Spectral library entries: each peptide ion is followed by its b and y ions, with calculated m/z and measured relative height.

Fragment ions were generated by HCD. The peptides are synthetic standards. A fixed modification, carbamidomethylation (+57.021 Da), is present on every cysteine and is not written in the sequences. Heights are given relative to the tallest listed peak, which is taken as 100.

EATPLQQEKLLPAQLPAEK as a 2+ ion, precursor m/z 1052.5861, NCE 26
'147.113','1' y1 | '201.087','1' b2 | '276.155','5' y2 | '302.135','2' b3 | '444.245','75' y4
'512.271','2' b5 | '557.329','13' y5 | '640.330','5' b6 | '685.388','2' y6 | '756.425','2' y7
'768.389','5' b7 | '774.425','2' b14^2 | '796.954','5' y14^2 | '830.967','6' b15^2 | '853.478','84' y8
'897.431','5' b8 | '902.022','100' y16^2 | '952.546','21' y17^2 | '966.562','22' y9 | '979.533','7' b18^2
'988.065','10' y18^2 | '1025.526','4' b9 | '1079.646','13' y10 | '1138.610','17' b10 | '1207.741','10' y11
'1251.694','49' b11 | '1336.783','7' y12 | '1419.784','4' b13 | '1464.842','6' y13 | '1547.843','2' b14
'1660.927','10' b15

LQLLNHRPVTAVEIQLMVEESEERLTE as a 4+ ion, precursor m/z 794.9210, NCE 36
'148.060','10' y1 | '242.150','18' b2 | '249.108','11' y2 | '355.234','8' b3 | '362.192','1' y3
'438.264','1' b7^2 | '468.318','1' b4 | '518.293','8' y4 | '536.325','2' b9^2 | '586.849','4' b10^2
'609.360','1' b16^3 | '622.367','14' b11^2 | '647.336','13' y5 | '671.901','22' b12^2 | '719.420','3' b6
'736.423','100' b13^2 | '776.378','7' y6 | '792.965','33' b14^2 | '856.994','54' b15^2 | '863.411','18' y7
'875.521','5' b7 | '913.536','14' b16^2 | '979.056','3' b17^2 | '992.453','14' y8 | '1028.590','1' b18^2
'1071.642','1' b9 | '1121.496','18' y9 | '1220.564','10' y10 | '1243.727','2' b11 | '1342.795','2' b12
'1351.605','4' y11 | '1464.689','2' y12 | '1471.838','4' b13 | '1584.922','1' b14

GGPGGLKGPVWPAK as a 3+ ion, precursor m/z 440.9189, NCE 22
'115.050','12' b2 | '147.113','7' y1 | '158.105','1' y3^2 | '212.103','7' b3 | '218.150','2' y2
'251.145','3' y4^2 | '269.124','9' b4 | '284.166','1' b7^2 | '300.679','1' y5^2 | '312.677','1' b8^2
'315.203','20' y3 | '326.146','3' b5 | '349.205','7' y6^2 | '361.203','4' b9^2 | '377.716','11' y7^2
'410.737','2' b10^2 | '439.230','4' b6 | '441.763','7' y8^2 | '498.305','6' y9^2 | '501.282','17' y4
'503.777','2' b11^2 | '526.816','33' y10^2 | '552.303','1' b12^2 | '555.327','100' y11^2 | '567.325','2' b7
'587.822','1' b13^2 | '600.350','4' y5 | '603.853','59' y12^2 | '624.346','5' b8 | '632.364','1' y13^2
'697.403','2' y6 | '754.425','7' y7 | '820.468','4' b10 | '882.520','1' y8 | '1006.547','1' b11

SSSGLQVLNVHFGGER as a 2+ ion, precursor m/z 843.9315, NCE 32
'175.071','6' b2 | '175.119','13' y1 | '319.125','13' b4 | '418.204','23' y4 | '432.209','15' b5
'560.267','11' b6 | '564.301','5' y10^2 | '565.273','27' y5 | '659.336','10' b7 | '702.332','53' y6
'713.383','8' y13^2 | '756.900','10' y14^2 | '801.400','22' y7 | '915.443','67' y8 | '1028.527','100' y9
'1127.596','64' y10 | '1255.654','48' y11

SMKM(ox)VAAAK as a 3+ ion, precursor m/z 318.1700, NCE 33
'147.113','100' y1 | '218.150','51' y2 | '219.080','5' b2 | '230.150','16' y5^2 | '247.609','5' b4^2
'289.187','42' y3 | '347.175','9' b3 | '360.224','23' y4 | '459.293','16' y5 | '494.210','14' b4
'606.328','3' y6

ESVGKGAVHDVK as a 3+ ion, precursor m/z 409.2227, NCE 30
'147.113','46' y1 | '181.108','2' y3^2 | '217.082','9' b2 | '246.181','100' y2 | '249.637','26' y4^2
'299.171','5' y5^2 | '334.690','2' y6^2 | '361.208','21' y3 | '363.201','13' y7^2 | '427.248','12' y8^2
'433.230','1' b9^2 | '455.759','56' y9^2 | '490.743','7' b10^2 | '498.267','38' y4 | '505.293','17' y10^2
'540.278','21' b11^2 | '548.809','9' y11^2 | '597.336','9' y5 | '629.325','3' b7 | '668.373','4' y6
'725.394','39' y7 | '728.394','1' b8 | '853.489','1' y8 | '910.510','5' y9

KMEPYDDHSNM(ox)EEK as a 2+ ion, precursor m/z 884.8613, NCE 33
'147.113','15' y1 | '260.143','21' b2 | '276.155','28' y2 | '389.185','100' b3 | '552.227','8' b9^2
'552.233','8' y4 | '642.246','5' y10^2 | '666.276','10' y5 | '690.772','48' y11^2 | '747.287','16' b12^2
'753.308','20' y6 | '755.294','8' y12^2 | '764.328','21' b6 | '811.809','21' b13^2 | '820.814','27' y13^2
'879.355','26' b7 | '890.367','31' y7 | '1005.394','27' y8 | '1016.414','12' b8 | '1103.446','10' b9
'1120.421','16' y9 | '1217.489','11' b10 | '1283.484','9' y10 | '1380.537','88' y11 | '1509.580','10' y12
'1622.610','5' b13 | '1640.620','8' y13

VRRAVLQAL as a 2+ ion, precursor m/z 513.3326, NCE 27
'132.102','33' y1 | '203.139','68' y2 | '256.177','16' b2 | '331.198','18' y3 | '348.237','27' b6^2
'412.267','95' b7^2 | '444.282','11' y4 | '447.785','100' b8^2 | '770.488','25' y7

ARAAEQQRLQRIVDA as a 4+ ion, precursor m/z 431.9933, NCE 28
'150.095','1' b3^2 | '185.614','1' b4^2 | '205.082','8' y2 | '228.146','5' b2 | '250.135','3' b5^2
'299.183','9' b3 | '314.164','1' b6^2 | '370.220','20' b4 | '436.913','12' b11^3 | '456.244','1' b8^2
'474.608','8' b12^3 | '485.793','4' y8^2 | '499.262','11' b5 | '507.630','14' b13^3 | '512.786','1' b9^2
'545.973','100' b14^3 | '549.823','21' y9^2 | '573.336','2' y5 | '576.815','1' b10^2 | '613.852','19' y10^2
'627.321','2' b6 | '678.373','3' y11^2 | '701.394','1' y6

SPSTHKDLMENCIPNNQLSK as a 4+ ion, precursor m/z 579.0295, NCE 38
'147.113','17' y1 | '185.092','15' b2 | '234.145','10' y2 | '347.229','6' y3 | '400.717','13' y7^2
'414.192','3' b11^3 | '499.242','6' b9^2 | '510.231','7' b5 | '563.763','18' b10^2 | '589.330','10' y5
'620.785','19' b11^2 | '638.326','4' b6 | '700.800','3' b12^2 | '703.373','11' y6 | '753.353','3' b7
'800.426','100' y7 | '866.437','4' b8 | '997.477','4' b9

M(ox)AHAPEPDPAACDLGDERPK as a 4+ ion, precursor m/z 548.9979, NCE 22
'147.113','1' y1 | '200.637','1' y3^2 | '214.092','3' b4^2 | '244.166','1' y2 | '262.618','1' b5^2
'265.158','1' y4^2 | '322.672','1' y5^2 | '327.139','18' b6^2 | '351.182','1' y6^2 | '356.139','1' b3
'375.666','6' b7^2 | '387.517','1' y10^3 | '400.267','1' y3 | '407.725','3' y7^2 | '427.176','7' b4
'433.179','28' b8^2 | '443.547','77' y12^3 | '465.238','1' y8^2 | '481.705','3' b9^2 | '514.240','49' y14^3
'517.224','2' b10^2 | '524.229','1' b5 | '545.253','8' y9^2 | '552.743','1' b11^2 | '580.772','10' y10^2
'589.605','1' y16^3 | '616.290','8' y11^2 | '644.336','1' y5 | '653.271','45' b6 | '664.817','100' y12^2
'690.271','1' b13^2 | '701.358','2' y6 | '722.330','8' y13^2 | '770.857','18' y14^2 | '814.442','1' y7
'865.351','14' b8 | '929.469','1' y8 | '1089.499','1' y9

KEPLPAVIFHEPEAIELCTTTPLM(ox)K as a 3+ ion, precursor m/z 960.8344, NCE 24
'147.113','10' y1 | '258.145','43' b2 | '294.148','13' y2 | '407.232','3' y3 | '468.282','55' b4
'504.285','96' y4 | '566.829','20' b10^2 | '605.333','20' y5 | '631.351','100' b11^2 | '661.838','3' y11^2
'679.877','8' b12^2 | '697.357','3' y12^2 | '706.380','19' y6 | '735.440','11' b7 | '744.398','12' b13^2
'779.917','34' b14^2 | '807.428','28' y7 | '810.405','50' y14^2 | '836.459','48' b15^2 | '848.524','6' b8
'874.926','9' y15^2 | '900.980','43' b16^2 | '943.455','31' y16^2 | '957.522','45' b17^2 | '967.459','51' y8
'995.592','11' b9 | '1016.990','15' y17^2 | '1037.537','15' b18^2 | '1073.532','5' y18^2 | '1080.543','42' y9
'1088.061','6' b19^2 | '1123.066','4' y19^2 | '1132.651','10' b10 | '1138.585','3' b20^2 | '1158.584','3' y20^2
'1189.109','21' b21^2 | '1207.111','61' y21^2 | '1209.585','38' y10 | '1261.694','42' b11 | '1294.177','5' b23^2
'1312.179','100' y23^2 | '1322.669','11' y11 | '1367.695','8' b24^2 | '1376.700','14' y24^2 | '1393.707','10' y12
'1619.802','39' y14 | '1671.911','3' b15 | '1748.844','8' y15 | '1885.903','3' y16